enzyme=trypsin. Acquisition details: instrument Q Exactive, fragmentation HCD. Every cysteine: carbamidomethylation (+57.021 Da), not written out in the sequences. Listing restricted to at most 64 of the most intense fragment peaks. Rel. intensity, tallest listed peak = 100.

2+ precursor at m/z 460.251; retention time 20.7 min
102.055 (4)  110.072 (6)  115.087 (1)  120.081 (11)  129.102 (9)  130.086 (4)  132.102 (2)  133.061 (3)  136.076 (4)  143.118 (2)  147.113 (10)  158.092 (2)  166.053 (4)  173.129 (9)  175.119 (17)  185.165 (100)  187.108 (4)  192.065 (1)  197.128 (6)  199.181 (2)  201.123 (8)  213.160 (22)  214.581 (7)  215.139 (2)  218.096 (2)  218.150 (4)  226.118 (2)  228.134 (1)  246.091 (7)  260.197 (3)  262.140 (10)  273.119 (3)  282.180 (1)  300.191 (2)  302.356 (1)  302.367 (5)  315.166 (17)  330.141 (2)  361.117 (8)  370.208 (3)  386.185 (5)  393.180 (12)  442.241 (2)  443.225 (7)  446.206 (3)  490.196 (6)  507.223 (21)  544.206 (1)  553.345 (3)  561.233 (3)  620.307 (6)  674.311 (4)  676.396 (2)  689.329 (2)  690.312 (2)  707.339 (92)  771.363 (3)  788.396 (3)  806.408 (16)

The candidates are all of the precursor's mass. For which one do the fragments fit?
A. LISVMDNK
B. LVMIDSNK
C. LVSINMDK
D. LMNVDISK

Choose C, LVSINMDK. Number of matched b and y ions: 3 for A, 4 for B, 9 for C and 2 for D.

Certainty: almost certain
Identified fragments:
129.102 y1-H2O
130.086 y1-NH3
147.113 y1
173.129 internal SI-CO
185.165 a2
187.108 internal VS
201.123 internal SI
213.160 b2
218.096 internal NM-CO
228.134 internal IN
246.091 internal NM
262.140 y2
282.180 b3-H2O
300.191 b3
315.166 internal SIN
361.117 internal NMD
393.180 y3
446.206 internal SINM
490.196 y4-NH3
507.223 y4
620.307 y5
689.329 y6-H2O
690.312 y6-NH3
707.339 y6
788.396 y7-H2O
806.408 y7